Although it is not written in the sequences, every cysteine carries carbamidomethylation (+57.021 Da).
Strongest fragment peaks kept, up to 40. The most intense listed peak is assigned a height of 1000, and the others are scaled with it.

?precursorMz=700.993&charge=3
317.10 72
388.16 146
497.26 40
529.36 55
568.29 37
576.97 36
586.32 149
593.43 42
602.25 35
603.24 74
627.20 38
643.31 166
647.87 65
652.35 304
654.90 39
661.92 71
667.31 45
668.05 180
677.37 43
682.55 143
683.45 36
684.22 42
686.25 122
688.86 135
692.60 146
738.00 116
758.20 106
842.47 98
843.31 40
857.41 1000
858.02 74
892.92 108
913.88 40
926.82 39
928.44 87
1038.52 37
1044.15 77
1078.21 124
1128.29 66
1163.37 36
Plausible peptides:
  [Carbamyl]-SDAAPAASDSKPSSAEPAPSSK (confidence 0.35)
Annotated peaks:
| m/z | ion |
|---|---|
| 317.10 | b3 |
| 388.16 | b4 |
| 529.36 | y11^2+ |
| 568.29 | y6-H2O |
| 586.32 | y6 |
| 593.43 | y12^2+ |
| 627.20 | b7 |
| 686.25 | a8 or y14-NH3^2+ |
| 738.00 | y15^2+ |
| 758.20 | b16^2+ |
| 842.47 | b18^2+ |
| 857.41 | y18^2+ |
| 892.92 | y19^2+ |
| 928.44 | y20^2+ |

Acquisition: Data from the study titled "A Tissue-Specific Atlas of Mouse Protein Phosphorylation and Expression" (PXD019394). The material is from Mus musculus. Tissue protein extracts separated by SDS-PAGE (65 µg), gel slices digested in-gel with trypsin; phosphopeptides enriched by SCX fractionation and IMAC; LC-MS/MS on LTQ-Velos-Orbitrap. Recorded for this sample: run type: fraction series; material: testis; extract: phosphopeptides, SCX-IMAC enrichment; fraction: 6. Enzymatic digestion was performed using trypsin. Fragmented using CID. MS2 resolution: low (0.5 m/z tolerance).